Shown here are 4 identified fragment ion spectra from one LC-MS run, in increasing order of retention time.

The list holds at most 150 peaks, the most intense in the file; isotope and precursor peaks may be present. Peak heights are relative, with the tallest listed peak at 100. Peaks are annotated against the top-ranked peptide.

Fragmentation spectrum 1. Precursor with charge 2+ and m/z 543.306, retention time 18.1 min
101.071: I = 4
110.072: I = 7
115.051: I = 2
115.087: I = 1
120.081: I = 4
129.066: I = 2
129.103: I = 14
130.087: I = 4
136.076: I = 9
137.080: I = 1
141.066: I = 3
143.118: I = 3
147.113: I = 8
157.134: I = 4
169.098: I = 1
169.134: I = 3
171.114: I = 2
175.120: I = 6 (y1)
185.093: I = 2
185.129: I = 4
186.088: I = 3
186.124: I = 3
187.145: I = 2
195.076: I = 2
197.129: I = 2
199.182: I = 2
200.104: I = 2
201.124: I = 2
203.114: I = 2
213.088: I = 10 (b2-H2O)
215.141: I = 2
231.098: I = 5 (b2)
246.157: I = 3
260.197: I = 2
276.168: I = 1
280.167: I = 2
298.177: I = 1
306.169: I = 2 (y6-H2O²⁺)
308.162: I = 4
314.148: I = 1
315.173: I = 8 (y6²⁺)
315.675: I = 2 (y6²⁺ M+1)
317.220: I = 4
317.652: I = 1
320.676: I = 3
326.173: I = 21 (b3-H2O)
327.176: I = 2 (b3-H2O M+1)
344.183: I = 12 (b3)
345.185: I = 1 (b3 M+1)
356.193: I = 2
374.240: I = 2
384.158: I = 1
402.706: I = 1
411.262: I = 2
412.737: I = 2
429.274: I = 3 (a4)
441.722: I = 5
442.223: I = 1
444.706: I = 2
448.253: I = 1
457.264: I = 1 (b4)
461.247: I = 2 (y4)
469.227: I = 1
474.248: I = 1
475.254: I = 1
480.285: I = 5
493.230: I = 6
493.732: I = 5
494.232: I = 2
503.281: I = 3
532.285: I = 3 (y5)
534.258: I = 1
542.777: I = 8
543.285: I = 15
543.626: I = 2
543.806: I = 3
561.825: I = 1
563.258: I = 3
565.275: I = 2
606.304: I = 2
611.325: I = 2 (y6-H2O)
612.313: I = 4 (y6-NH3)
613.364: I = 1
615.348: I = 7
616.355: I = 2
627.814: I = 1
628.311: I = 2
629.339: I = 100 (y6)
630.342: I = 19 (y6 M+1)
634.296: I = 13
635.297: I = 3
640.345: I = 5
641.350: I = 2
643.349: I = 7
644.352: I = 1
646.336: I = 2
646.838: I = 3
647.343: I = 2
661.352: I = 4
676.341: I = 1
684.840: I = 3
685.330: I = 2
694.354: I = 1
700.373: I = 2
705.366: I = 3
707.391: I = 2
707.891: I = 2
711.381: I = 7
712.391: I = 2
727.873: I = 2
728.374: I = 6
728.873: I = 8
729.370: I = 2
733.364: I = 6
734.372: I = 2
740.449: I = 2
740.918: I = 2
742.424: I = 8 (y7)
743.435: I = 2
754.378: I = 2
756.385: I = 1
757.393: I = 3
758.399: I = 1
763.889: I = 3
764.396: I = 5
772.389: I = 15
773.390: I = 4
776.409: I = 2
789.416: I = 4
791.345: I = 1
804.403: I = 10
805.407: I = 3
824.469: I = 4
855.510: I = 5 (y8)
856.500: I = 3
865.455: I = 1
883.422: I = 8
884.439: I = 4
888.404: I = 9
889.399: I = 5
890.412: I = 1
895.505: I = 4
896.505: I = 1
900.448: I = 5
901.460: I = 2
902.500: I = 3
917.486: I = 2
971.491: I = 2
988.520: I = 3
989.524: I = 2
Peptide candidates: {"ETLIPATANR": "99%"}
Elemental formula: C46H80N14O16; Explained intensity: 33%
Probably co-isolated: GGAQEYYGIK [z=2] - b2 115.05, y1 147.11, b3 186.09, y2 260.20, b4 314.15, y3 317.22, y4 480.29, y5 643.35, y6 772.39, y7 900.45, y8 971.49

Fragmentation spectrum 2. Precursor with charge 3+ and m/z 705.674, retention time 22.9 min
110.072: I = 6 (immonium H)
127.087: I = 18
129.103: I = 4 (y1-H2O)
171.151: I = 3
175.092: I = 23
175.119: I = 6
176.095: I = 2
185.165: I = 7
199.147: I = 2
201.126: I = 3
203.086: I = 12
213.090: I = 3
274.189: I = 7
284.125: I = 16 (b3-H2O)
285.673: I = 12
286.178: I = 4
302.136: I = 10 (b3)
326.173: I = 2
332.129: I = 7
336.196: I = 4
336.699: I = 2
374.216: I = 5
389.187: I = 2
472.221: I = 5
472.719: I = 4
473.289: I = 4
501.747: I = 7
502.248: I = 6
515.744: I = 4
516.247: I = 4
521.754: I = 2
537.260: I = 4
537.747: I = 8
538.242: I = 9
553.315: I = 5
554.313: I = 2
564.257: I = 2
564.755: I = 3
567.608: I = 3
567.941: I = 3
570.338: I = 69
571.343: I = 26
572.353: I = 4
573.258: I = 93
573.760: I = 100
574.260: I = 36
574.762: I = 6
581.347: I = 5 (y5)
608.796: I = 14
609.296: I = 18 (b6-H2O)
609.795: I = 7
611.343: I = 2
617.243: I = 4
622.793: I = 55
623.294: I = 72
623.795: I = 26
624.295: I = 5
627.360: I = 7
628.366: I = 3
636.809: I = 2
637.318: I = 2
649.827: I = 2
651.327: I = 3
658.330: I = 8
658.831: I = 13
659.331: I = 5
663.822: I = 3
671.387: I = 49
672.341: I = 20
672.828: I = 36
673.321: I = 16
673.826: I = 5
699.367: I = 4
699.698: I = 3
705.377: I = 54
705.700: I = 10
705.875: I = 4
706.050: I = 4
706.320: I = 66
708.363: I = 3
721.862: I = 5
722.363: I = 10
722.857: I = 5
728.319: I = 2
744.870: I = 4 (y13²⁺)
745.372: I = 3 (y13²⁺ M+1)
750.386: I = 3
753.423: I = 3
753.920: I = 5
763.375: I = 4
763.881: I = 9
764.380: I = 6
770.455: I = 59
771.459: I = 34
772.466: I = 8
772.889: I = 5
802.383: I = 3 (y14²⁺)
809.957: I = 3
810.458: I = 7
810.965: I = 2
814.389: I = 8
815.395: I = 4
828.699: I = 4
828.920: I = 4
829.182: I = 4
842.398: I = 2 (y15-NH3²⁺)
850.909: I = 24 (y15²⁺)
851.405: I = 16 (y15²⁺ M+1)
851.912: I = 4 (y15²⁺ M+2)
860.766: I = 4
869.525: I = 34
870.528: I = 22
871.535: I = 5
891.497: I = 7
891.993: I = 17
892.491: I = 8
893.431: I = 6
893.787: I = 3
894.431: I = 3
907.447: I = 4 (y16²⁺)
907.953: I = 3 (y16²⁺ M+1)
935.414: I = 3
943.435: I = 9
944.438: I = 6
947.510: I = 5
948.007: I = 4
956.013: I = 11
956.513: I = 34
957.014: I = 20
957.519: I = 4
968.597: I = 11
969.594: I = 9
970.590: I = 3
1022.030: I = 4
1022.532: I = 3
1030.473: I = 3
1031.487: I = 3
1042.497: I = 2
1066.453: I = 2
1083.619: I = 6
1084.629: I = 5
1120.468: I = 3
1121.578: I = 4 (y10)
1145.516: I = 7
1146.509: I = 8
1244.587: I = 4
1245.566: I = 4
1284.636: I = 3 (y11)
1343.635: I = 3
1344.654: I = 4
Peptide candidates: {"DSVLPDGFYSTTNHPTHVK": "90%"}
Elemental formula: C94H139N25O31; Explained intensity: 8%
Probably co-isolated: AMEYLREHDVVVTPVAQR [z=3] - y1 175.12, b2 203.09, b3 332.13, y3 374.22, y4 473.29, y5 570.34, y6 671.39, b6 764.38, y7 770.46, y8 869.53, y9 968.60, y10 1083.62, b9 1145.52, b10 1244.59

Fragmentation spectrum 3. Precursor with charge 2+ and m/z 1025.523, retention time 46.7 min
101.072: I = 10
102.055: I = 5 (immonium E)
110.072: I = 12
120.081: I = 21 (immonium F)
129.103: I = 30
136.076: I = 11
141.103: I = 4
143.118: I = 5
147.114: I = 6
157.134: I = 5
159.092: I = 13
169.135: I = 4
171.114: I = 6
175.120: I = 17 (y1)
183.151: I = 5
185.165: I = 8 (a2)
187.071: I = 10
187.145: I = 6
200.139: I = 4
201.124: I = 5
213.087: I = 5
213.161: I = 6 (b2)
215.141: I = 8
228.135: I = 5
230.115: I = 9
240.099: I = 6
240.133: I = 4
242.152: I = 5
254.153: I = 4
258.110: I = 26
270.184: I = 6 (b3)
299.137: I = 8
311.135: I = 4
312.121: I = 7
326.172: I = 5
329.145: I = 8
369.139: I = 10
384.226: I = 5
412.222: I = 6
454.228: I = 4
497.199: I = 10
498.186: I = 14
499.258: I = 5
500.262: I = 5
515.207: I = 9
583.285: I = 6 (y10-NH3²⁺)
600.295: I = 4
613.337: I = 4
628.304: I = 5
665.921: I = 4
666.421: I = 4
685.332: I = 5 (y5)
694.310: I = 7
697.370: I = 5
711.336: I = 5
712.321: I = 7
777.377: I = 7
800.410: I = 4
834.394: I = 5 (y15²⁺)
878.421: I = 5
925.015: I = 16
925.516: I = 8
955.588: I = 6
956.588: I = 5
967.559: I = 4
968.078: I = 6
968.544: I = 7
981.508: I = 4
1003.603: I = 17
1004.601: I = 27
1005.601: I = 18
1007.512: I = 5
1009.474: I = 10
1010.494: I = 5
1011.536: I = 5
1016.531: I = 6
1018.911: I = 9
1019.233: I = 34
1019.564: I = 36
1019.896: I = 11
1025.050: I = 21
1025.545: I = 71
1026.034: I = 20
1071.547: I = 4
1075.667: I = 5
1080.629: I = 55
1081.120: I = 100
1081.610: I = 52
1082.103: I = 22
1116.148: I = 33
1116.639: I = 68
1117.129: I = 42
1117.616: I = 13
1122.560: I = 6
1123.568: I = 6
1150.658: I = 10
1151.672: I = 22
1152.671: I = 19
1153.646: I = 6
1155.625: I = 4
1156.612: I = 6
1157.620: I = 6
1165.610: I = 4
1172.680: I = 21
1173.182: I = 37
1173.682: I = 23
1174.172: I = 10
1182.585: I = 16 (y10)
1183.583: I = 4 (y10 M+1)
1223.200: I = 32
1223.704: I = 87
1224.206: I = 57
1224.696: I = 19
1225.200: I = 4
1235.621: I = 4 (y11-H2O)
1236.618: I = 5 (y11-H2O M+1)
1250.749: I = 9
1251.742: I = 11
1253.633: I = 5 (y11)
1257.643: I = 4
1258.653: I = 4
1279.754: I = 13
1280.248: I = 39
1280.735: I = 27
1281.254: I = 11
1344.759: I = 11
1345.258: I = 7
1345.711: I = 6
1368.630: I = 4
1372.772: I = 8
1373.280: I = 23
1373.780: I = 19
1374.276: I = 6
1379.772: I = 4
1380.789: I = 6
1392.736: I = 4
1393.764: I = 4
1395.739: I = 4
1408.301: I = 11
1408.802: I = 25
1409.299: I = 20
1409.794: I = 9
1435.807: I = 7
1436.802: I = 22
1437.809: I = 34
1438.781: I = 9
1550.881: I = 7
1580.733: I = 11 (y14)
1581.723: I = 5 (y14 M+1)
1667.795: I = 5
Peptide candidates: {"LVGLSPDDAPASLESFFER": "90%"}
Elemental formula: C92H140N22O31; Explained intensity: 6%

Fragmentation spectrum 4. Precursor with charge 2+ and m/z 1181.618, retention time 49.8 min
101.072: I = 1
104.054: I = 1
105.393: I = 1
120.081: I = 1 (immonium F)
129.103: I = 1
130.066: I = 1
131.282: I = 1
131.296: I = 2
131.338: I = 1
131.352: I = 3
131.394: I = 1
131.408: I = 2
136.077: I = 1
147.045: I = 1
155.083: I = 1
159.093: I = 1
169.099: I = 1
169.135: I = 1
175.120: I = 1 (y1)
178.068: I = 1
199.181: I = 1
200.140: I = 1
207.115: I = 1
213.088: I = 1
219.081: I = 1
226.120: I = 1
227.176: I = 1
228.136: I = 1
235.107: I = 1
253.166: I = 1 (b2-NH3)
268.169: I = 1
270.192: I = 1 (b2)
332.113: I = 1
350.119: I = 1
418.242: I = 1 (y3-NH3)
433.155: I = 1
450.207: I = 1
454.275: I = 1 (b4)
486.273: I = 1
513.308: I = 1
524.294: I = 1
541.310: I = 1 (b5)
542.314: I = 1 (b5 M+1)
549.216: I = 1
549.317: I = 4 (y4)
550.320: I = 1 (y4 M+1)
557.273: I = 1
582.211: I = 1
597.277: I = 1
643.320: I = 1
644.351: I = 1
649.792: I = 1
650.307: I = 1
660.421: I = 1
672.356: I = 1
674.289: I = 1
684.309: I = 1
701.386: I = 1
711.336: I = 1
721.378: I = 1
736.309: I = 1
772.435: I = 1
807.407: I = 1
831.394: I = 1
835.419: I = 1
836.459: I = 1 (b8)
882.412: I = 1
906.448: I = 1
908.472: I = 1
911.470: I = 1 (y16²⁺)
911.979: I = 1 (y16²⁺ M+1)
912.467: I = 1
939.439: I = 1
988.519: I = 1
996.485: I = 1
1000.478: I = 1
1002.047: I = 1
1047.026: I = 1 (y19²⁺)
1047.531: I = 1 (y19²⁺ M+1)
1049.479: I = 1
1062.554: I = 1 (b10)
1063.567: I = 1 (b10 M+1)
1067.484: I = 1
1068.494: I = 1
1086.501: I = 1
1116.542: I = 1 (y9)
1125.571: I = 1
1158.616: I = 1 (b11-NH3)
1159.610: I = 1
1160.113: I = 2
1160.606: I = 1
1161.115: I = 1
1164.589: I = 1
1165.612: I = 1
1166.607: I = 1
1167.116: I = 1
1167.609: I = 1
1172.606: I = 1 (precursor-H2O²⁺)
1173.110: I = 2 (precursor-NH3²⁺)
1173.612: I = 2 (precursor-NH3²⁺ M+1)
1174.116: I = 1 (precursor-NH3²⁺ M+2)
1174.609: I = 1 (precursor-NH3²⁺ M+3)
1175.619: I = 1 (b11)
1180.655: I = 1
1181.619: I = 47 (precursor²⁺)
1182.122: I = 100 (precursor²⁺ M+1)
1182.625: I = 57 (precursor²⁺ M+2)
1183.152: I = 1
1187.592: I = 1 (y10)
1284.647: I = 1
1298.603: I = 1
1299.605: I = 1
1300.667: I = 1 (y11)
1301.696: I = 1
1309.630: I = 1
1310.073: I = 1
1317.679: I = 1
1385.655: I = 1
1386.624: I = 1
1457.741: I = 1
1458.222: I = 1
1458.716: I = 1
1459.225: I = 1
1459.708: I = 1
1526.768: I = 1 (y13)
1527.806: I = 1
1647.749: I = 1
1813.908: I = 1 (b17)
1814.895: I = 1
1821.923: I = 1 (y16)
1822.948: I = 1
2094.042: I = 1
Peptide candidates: {"LRPSSPPTPEIAASFFDNLFR": "90%"}
Elemental formula: C109H164N28O31; Explained intensity: 83%

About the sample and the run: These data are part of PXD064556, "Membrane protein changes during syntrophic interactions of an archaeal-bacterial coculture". Species in the dataset: Nitratidesulfovibrio vulgaris str. Hildenborough and Methanococcus maripaludis S2. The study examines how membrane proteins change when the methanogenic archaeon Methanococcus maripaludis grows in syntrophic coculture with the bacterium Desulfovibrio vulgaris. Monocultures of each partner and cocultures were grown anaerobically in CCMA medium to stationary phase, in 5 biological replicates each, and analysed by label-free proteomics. Conditions of this sample: material: whole cells; medium: CCMA medium, anaerobic, 37 °C; time: stationary phase. The protease used was trypsin. Instrument: Orbitrap Exploris 480; fragmentation: HCD.